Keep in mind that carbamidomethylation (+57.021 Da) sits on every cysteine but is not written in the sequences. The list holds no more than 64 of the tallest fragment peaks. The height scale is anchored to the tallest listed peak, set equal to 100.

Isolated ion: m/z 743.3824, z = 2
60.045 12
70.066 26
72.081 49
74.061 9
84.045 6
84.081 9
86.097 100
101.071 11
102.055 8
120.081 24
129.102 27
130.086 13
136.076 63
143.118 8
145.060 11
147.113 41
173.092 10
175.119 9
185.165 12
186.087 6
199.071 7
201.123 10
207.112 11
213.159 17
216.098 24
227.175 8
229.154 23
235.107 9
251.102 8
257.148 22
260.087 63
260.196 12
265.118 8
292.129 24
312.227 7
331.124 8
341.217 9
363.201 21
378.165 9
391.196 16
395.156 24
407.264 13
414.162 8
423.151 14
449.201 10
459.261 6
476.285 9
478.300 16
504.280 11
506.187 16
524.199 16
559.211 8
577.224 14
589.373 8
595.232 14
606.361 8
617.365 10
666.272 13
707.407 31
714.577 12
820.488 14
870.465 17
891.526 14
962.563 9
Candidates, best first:
- SGDYTAALTQAFIK, probability 99%
Theoretical neutral mass: 1484.7511 Da
Precursor mass error: -0.6 ppm
Share of listed intensity explained: 59%
Source protein: protein-serine/threonine phosphatase (CNAG_03052, J9VHI5)
Fragment assignments: a1 = 60.045, T immonium = 74.061, Q-NH3 immonium = 84.045, K-NH3 immonium = 84.081, L/I immonium = 86.097, Q immonium = 101.071, F immonium = 120.081, y1-H2O = 129.102, y1-NH3 = 130.086, Y immonium = 136.076, b2 = 145.060, y1 = 147.113, internal-TA = 173.092, b3 = 260.087, y2 = 260.196, internal-YT = 265.118, a4 = 395.156, y3 = 407.264, b4 = 423.151, y4 = 478.300, b5-H2O = 506.187, b5 = 524.199, b6-H2O = 577.224, b6 = 595.232, y5 = 606.361, b7 = 666.272, y6 = 707.407, y7 = 820.488, y8 = 891.526, y9 = 962.563
Probable co-eluting peptide: AYGVLLPEEGVALR [z=2] - y1 = 175.119, b2 = 235.107, b3 = 292.129, b4 = 391.196, b5 = 504.280, b6 = 617.365, y8 = 870.465

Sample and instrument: The sample derives from Cryptococcus neoformans VNI. Experimental condition: strain: clinical isolate 2807 (VNI); material: cytoplasmic protein extract of yeast cells; medium: minimal medium. For digestion, trypsin was used. The mass spectrometer used for acquisition was Q Exactive HF.